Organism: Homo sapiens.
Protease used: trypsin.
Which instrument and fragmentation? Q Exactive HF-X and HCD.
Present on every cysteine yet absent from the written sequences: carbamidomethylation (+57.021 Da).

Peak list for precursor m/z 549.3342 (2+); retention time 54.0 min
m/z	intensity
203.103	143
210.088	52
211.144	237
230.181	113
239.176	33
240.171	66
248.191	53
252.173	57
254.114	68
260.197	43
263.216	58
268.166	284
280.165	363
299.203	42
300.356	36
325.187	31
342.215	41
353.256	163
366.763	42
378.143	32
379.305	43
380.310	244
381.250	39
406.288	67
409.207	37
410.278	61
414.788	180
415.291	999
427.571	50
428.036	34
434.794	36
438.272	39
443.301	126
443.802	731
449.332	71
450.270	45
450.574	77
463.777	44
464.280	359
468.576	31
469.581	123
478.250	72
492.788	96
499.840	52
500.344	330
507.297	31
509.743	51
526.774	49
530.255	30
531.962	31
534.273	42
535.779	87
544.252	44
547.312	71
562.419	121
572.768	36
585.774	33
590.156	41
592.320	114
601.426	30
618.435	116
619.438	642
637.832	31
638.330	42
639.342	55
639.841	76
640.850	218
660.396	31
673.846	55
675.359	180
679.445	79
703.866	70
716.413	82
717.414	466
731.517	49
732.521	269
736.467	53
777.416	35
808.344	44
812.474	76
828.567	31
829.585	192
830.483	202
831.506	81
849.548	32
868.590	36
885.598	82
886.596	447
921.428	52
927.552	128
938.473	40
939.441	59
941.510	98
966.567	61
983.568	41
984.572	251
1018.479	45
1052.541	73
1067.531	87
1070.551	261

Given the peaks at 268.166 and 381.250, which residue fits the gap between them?
The interval measures 113.084 and matches leucine or isoleucine (L/I), residue mass 113.084.

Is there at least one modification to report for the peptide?
Yes, as follows: phosphorylation on S7, a SILAC label on K9 and a SILAC label on K10.

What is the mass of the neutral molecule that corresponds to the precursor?
1096.654 Da, the result of (m/z minus 1.00728) times 2.

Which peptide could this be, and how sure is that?
IGPLGLS[+79.9663]PK[+4.0251]K[+4.0251]
Confidence in the match: firm

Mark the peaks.
380.310 [y3], 547.312 [y4], 660.396 [y5], 717.414 [y6], 927.552 [y8], 464.280 [y8^2+], 984.572 [y9], 492.788 [y9^2+], 268.166 [b3], 381.250 [b4], 438.272 [b5], 449.332 [y4-H3PO4], 562.419 [y5-H3PO4], 619.438 [y6-H3PO4], 732.521 [y7-H3PO4], 366.763 [y7-H3PO4^2+], 415.291 [y8-H3PO4^2+], 886.596 [y9-H3PO4], 966.567 [y9-H2O], 443.802 [y9-H3PO4^2+], 849.548 [b9-H3PO4], 240.171 [a3], 353.256 [a4], 410.278 [a5], 500.344 [precursor-H3PO4^2+], 211.144 [internal PL], 230.181 [internal PK[+4.0251]], 325.187 [internal GPLG], 378.143 [internal LS[+79.9663]P]

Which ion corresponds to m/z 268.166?
Peak m/z 268.166 -> b3: the first 3 residues (IGP), charge 1+.